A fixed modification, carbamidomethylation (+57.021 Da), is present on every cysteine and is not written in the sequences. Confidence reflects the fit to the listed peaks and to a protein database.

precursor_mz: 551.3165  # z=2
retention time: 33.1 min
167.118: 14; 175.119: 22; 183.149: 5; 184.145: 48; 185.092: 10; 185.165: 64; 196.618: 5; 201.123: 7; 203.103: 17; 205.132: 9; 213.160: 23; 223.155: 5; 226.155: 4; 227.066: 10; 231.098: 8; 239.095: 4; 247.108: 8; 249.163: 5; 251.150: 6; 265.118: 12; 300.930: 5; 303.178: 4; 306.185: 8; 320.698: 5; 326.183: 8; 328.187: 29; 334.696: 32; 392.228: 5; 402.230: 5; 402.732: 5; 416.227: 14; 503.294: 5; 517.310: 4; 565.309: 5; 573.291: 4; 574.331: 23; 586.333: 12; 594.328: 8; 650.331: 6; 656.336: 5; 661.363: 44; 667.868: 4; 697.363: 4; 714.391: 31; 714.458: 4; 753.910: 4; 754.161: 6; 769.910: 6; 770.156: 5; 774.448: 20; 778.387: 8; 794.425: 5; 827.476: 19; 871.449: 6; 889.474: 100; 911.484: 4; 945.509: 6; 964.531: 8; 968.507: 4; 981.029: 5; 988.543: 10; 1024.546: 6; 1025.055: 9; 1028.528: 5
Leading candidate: LVDLSGK[hydroxyisobutyryl]GAR (prob. 90%)
Mods: hydroxyisobutyrylation on K7
Molecular formula: C47H84N14O16
Calculated monoisotopic mass: 1100.6190 Da
Error: -0.5 ppm
Bond coverage: 8 of 9
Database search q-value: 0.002
Order taken from the database: G8-A9
Identified fragments: 175.12 (y1+) | 185.17 (a2+) | 201.12 (internal-LS) | 213.16 (b2+) | 303.18 (y3+) | 328.19 (b3+) | 517.31 (y4+) | 574.33 (y5+) | 661.36 (y6+) | 774.45 (y7+) | 889.47 (y8+) | 988.54 (y9+)

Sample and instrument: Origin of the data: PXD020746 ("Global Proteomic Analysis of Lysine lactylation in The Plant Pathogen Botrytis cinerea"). The sample: organism: Botrytis cinerea; strain: B05.10; material: mycelium; genotype: wild type; medium: YEPD; extract: anti-lactyllysine enriched tryptic peptides. Cleaved with trypsin. Setup: Q Exactive HF, HCD.